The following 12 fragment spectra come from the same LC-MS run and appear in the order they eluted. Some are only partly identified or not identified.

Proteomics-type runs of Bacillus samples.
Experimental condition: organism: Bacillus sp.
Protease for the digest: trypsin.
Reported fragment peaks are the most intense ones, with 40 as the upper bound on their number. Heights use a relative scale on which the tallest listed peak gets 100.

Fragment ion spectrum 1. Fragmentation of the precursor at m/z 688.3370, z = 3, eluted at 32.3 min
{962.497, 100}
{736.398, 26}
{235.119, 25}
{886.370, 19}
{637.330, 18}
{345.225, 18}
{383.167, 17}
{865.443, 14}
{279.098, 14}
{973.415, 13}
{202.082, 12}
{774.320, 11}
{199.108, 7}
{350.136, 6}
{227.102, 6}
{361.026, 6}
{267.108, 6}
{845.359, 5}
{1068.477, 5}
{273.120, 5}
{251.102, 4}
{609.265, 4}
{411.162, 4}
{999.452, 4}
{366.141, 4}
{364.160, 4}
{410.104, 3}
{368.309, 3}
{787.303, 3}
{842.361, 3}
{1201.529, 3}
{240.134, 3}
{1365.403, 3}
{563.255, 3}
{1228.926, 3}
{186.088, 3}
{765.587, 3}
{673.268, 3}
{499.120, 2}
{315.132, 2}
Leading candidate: GSEHPHEAQKPEVYELRG, probability 99%
Fragment matches: 199.108 internal PE-28, 227.102 internal PE, 235.119 internal HP, 267.108 internal EH, 345.225 y(3), 364.160 internal EHP, 383.167 a(4), 411.162 b(4), 563.255 internal PHEAQ, 637.330 y(5), 736.398 y(6), 774.320 b(7), 845.359 b(8), 865.443 y(7), 962.497 y(8), 973.415 b(9)

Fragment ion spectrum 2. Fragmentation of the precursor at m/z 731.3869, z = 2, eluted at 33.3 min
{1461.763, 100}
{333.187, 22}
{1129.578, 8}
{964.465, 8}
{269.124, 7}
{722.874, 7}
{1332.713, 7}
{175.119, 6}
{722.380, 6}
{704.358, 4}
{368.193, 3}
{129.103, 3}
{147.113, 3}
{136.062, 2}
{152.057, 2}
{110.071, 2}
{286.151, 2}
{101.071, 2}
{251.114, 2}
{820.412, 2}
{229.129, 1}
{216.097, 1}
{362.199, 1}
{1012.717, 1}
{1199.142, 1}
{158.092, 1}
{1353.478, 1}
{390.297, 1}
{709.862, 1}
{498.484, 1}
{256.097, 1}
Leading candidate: ERVIGSGTTLDSAR, probability 90%
Fragment matches: 158.092 y(1)-17, 175.119 y(1), 229.129 y(2)-17, 269.124 b(2)-17, 286.151 b(2), 333.187 y(3), 368.193 b(3)-17, 722.380 p-18^2, 722.874 p-17^2, 820.412 y(8), 964.465 y(10), 1129.578 b(11), 1332.713 y(13), 1461.763 p

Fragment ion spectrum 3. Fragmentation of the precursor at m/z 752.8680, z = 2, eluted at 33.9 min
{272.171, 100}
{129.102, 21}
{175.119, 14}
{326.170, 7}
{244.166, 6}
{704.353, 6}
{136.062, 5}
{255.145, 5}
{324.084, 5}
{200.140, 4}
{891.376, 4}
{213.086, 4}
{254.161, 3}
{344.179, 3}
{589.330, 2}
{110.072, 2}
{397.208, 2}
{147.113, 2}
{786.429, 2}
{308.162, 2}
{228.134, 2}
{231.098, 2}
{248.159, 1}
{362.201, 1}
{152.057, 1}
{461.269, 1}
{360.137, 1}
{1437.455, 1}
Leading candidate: ETLAAKPDEYDPR, probability 90%
Fragment matches: 175.119 y(1), 200.140 internal AK, 213.086 b(2)-18, 231.098 b(2), 254.161 y(2)-18, 255.145 y(2)-17, 272.171 y(2), 326.170 b(3)-18, 344.179 b(3), 397.208 b(4)-18, 891.376 y(7)

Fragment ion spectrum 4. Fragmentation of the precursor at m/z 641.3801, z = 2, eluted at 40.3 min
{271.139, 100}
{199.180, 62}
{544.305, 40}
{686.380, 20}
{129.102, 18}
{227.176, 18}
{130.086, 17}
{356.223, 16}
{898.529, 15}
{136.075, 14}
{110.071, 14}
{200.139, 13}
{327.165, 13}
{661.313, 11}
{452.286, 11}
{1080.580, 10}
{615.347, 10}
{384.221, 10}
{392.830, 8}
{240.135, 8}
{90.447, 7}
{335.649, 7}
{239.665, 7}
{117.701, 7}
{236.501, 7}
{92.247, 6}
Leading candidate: VGNIIVAAPTQAK, probability 90%
Fragment matches: 129.102 a(2), 130.086 y(1)-17, 199.180 internal II-28, 200.139 y(2)-18, 227.176 internal II, 240.135 internal AAP, 271.139 b(3), 327.165 internal PTQ, 384.221 b(4), 544.305 y(5), 615.347 y(6), 686.380 y(7), 898.529 y(9)

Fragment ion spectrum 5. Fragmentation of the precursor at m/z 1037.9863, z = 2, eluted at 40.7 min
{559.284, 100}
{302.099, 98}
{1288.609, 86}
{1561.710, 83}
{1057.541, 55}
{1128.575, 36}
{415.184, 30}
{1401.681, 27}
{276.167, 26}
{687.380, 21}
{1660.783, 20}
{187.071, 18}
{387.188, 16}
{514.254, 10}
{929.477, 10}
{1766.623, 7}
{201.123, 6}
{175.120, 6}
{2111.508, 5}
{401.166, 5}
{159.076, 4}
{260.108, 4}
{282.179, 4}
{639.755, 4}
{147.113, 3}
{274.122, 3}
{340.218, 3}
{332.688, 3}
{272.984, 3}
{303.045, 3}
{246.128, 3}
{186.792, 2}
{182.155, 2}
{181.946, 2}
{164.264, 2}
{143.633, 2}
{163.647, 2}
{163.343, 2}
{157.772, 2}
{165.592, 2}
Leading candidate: DADIVC(cam)IC(cam)AGANQKPGETR, probability 99%
Fragment matches: 159.076 a(2), 175.120 y(1), 187.071 b(2), 246.128 internal C(cam)I-28, 260.108 internal VC(cam), 274.122 internal C(cam)I, 276.167 y(2), 302.099 b(3), 387.188 a(4), 415.184 b(4), 514.254 b(5), 559.284 y(5), 687.380 y(6), 929.477 y(8), 1057.541 y(10), 1128.575 y(11), 1288.609 y(12), 1401.681 y(13), 1561.710 y(14), 1660.783 y(15)

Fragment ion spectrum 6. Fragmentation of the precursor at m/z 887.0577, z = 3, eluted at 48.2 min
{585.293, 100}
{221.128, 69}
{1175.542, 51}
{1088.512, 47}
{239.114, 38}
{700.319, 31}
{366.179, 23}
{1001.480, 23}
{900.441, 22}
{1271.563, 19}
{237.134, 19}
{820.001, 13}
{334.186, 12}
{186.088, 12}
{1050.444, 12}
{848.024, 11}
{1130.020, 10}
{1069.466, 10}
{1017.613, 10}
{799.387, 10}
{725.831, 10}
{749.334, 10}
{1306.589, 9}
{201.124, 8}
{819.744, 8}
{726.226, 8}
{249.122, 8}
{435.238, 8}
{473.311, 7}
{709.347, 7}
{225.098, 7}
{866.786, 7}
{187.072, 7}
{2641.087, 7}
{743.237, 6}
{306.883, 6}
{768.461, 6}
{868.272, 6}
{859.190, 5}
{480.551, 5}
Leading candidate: VFSHYDSMTVGEMSSTTVDHC(cam)IR, probability 90%
Fragment matches: 187.072 internal GE, 201.124 internal TV, 225.098 internal SH, 585.293 y(4), 700.319 y(5), 749.334 b(6), 799.387 y(6), 900.441 y(7), 1001.480 y(8), 1050.444 b(9)-18, 1088.512 y(9), 1175.542 y(10), 1271.563 y(22)-18^2, 1306.589 y(11)

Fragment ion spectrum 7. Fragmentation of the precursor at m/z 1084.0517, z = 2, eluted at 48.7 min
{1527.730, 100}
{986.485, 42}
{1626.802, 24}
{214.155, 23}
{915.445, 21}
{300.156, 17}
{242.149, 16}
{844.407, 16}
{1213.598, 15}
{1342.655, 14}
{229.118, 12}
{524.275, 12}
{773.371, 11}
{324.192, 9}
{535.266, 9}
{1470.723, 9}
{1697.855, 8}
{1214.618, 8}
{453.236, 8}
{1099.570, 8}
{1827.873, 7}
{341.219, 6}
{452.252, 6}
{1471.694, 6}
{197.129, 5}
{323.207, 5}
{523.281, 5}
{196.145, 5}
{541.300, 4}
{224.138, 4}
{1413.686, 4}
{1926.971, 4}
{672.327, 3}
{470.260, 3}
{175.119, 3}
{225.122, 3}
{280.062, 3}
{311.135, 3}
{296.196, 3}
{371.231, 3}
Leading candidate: QIVEAVGGAENIAAATHC(cam)VTR, probability 99%
Fragment matches: 175.119 y(1), 214.155 a(2), 224.138 b(2)-18, 225.122 b(2)-17, 229.118 internal VE, 242.149 b(2), 300.156 internal VEA, 323.207 b(3)-18, 324.192 b(3)-17, 341.219 b(3), 452.252 b(4)-18, 453.236 b(4)-17, 470.260 b(4), 523.281 b(5)-18, 524.275 b(5)-17, 535.266 y(4), 541.300 b(5), 672.327 y(5), 773.371 y(6), 844.407 y(7), 915.445 y(8), 986.485 y(9), 1099.570 y(10), 1213.598 y(11), 1342.655 y(12), 1413.686 y(13), 1470.723 y(14), 1527.730 y(15), 1626.802 y(16), 1697.855 y(17)

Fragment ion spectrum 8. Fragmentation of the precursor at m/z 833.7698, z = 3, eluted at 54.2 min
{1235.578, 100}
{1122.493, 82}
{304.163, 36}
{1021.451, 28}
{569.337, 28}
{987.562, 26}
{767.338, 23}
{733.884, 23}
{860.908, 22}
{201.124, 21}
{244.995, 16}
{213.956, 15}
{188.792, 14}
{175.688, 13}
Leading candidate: KALSILTVSDHVLTGEETTAEER, probability 60%
Fragment matches: 201.124 internal LS, 304.163 y(2), 1021.451 y(9), 1122.493 y(10), 1235.578 y(11)

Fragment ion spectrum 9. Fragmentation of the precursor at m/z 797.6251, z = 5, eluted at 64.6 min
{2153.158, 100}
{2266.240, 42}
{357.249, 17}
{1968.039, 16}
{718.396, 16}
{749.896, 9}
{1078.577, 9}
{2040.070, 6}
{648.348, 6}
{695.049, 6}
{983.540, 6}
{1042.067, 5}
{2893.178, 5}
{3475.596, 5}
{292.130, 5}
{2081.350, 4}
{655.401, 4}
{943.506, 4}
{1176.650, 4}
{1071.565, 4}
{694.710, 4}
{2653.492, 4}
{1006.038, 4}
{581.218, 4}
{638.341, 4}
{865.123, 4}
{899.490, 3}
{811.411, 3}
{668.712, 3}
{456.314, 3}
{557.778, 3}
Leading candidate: GKPEHVHTLNGSGLAVGRTVAAILENYQQEDGSVVIPK, probability 90%
Fragment matches: 292.130 internal YQ, 357.249 y(3), 456.314 y(4), 648.348 b(6), 694.710 b(21)^3, 695.049 b(21)^3+i, 718.396 b(22)^3, 749.896 b(15)^2, 943.506 y(9), 1006.038 b(20)^2, 1071.565 y(10), 1078.577 y(20)-18^2, 2153.158 b(22), 2266.240 b(23)

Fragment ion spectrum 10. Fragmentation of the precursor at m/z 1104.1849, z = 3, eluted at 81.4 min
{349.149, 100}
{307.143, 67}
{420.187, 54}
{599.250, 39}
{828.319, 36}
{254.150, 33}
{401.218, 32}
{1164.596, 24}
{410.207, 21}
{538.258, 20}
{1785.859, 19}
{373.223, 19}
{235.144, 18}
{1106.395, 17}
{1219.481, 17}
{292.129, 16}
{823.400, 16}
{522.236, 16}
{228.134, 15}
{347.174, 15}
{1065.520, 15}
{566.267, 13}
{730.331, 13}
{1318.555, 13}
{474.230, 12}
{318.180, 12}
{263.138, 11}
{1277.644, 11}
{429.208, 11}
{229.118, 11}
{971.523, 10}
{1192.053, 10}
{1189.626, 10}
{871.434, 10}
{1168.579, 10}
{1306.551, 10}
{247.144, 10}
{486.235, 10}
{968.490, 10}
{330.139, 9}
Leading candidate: GYQAFVYVPVGFVADHLEVLYDNDYEC(cam)K, probability 90%
Fragment matches: 229.118 internal EV, 235.144 internal VY-28, 247.144 internal FV, 254.150 internal PVG, 263.138 internal VY, 292.129 internal YQ, 307.143 y(2), 318.180 internal AFV, 349.149 b(3), 401.218 internal PVGF, 410.207 internal FVY, 420.187 b(4), 599.250 y(4), 828.319 y(6), 1106.395 y(8), 1192.053 y(20)^2, 1219.481 y(9), 1318.555 y(10)

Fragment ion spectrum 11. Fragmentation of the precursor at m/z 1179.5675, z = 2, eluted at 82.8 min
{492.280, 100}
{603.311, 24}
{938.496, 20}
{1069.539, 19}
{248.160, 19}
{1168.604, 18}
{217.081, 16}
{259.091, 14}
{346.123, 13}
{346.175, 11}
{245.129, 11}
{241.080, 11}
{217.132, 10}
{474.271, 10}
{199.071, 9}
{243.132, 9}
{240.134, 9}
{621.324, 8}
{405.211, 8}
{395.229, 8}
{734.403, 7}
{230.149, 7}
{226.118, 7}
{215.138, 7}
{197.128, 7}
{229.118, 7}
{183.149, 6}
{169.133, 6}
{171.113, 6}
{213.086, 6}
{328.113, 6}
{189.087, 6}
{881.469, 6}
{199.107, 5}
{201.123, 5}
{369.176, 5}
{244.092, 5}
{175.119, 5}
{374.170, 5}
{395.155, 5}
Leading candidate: GISEEEATEMIVMGFIEPFTK, probability 99%
Fragment matches: 171.113 b(2), 189.087 internal SE-28, 199.071 internal SE-18, 201.123 internal IS, 215.138 internal IE-28, 217.081 internal SE, 230.149 a(3), 240.134 b(3)-18, 241.080 internal EE-18, 243.132 internal IE, 245.129 internal MI, 248.160 y(2), 259.091 internal EE, 328.113 internal SEE-18, 346.123 internal SEE, 346.175 internal PFT, 369.176 b(4)-18, 374.170 internal EMI, 395.229 y(3), 474.271 y(4)-18, 492.280 y(4), 603.311 y(5)-18, 621.324 y(5), 734.403 y(6), 881.469 y(7), 938.496 y(8), 1069.539 y(9), 1168.604 y(10)

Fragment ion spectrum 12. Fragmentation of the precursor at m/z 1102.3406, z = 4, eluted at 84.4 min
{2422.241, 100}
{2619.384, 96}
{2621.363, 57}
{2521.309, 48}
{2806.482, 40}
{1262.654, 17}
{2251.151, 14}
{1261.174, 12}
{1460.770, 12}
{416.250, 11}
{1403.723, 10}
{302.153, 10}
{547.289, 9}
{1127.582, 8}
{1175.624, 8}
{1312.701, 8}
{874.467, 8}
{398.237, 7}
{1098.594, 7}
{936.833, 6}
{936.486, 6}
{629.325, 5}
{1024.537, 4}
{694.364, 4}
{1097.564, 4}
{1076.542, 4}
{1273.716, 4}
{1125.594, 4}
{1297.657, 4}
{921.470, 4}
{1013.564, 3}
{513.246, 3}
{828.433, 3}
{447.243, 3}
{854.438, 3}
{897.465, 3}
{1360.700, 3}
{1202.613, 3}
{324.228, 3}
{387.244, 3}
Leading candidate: GLTPQTSSKIFISSLYWHFLDVVWIFIFTGVYLMGLGGL, probability 60%
Fragment matches: 302.153 internal LMG, 416.250 y(5), 513.246 internal HFLD, 547.289 y(6), 629.325 internal PQTSSK, 1013.564 b(10), 1097.564 b(19)^2, 1202.613 b(21)-18^2, 1261.174 b(22)^2, 1273.716 b(12), 1403.723 b(24)^2, 2422.241 b(21), 2521.309 b(22), 2806.482 b(24)